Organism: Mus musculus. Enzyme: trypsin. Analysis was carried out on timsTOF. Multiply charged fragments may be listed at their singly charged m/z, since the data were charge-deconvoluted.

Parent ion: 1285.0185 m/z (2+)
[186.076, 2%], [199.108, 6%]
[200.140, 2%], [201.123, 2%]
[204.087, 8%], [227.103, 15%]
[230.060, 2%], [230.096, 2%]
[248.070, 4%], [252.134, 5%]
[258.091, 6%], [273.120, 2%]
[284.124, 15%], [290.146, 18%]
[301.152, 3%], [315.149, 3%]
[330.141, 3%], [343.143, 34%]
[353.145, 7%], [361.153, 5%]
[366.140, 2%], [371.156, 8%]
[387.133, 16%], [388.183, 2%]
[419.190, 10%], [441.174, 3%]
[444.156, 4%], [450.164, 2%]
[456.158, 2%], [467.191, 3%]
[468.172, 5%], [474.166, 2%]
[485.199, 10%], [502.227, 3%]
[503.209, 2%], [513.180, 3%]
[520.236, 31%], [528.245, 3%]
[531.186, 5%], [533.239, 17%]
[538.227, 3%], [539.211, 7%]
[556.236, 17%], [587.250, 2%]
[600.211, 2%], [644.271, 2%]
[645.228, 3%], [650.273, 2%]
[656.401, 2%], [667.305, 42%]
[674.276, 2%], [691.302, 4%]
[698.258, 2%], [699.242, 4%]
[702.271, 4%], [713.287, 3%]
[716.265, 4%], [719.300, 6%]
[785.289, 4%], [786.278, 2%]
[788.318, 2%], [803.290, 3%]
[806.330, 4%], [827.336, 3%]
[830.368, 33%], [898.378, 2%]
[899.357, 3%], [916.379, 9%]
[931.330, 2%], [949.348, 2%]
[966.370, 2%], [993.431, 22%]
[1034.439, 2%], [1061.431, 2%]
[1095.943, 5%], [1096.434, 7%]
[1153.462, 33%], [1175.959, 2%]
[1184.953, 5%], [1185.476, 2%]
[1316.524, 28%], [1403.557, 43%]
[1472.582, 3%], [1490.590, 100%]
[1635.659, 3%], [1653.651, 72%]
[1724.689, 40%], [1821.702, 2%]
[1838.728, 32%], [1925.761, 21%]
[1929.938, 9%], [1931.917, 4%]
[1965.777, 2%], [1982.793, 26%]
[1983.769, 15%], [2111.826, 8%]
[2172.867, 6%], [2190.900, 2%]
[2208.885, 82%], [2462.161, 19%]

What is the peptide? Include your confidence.
ISC[Carbamidomethyl]PEGSNAYSSYC[Carbamidomethyl]YYFTEDR [very strong]

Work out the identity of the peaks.
199.11 is int. PE-CO, 201.12 is b2, 227.10 is int. PE, 230.06 is int. SC[Carbamidomethyl]-H2O, 230.10 is int. C[Carbamidomethyl]P-CO, 248.07 is int. SC[Carbamidomethyl], 258.09 is int. C[Carbamidomethyl]P, 273.12 is y2-NH3, 284.12 is int. PEG, 290.15 is y2, 330.14 is int. GSNA, 343.14 is b3-H2O, 361.15 is b3, 371.16 is int. PEGS, 387.13 is int. C[Carbamidomethyl]PE, 419.19 is y3, 444.16 is int. C[Carbamidomethyl]PEG, 474.17 is int. SC[Carbamidomethyl]PE, 485.20 is int. PEGSN, 502.23 is y4-H2O, 503.21 is y4-NH3, 520.24 is y4, 556.24 is int. PEGSNA, 587.25 is b5, 644.27 is b6, 650.27 is y5-NH3, 667.31 is y5, 713.29 is b7-H2O, 827.34 is y12++, 830.37 is y6, 898.38 is b9-H2O, 899.36 is b9-NH3, 916.38 is b9, 993.43 is y7, 1061.43 is b10-H2O, 1095.94 is y18-H2O++, 1096.43 is y18-NH3++, 1153.46 is y8, 1175.96 is y19-H2O++, 1184.95 is y19++, 1316.52 is y9, 1403.56 is y10, 1472.58 is y11-H2O, 1490.59 is y11, 1653.65 is y12, 1724.69 is y13, 1821.70 is y14-NH3, 1838.73 is y14, 1925.76 is y15, 1982.79 is y16, 2111.83 is y17, 2208.89 is y18

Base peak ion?
m/z 1490.590: y11, the last 11 residues (SSYCYYFTEDR), charge 1+.

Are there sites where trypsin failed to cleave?
No missed cleavages.

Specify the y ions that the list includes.
y2, y3, y4, y5, y6, y7, y8, y9, y10, y11, y12, y13, y14, y15, y16, y17, y18 and y19.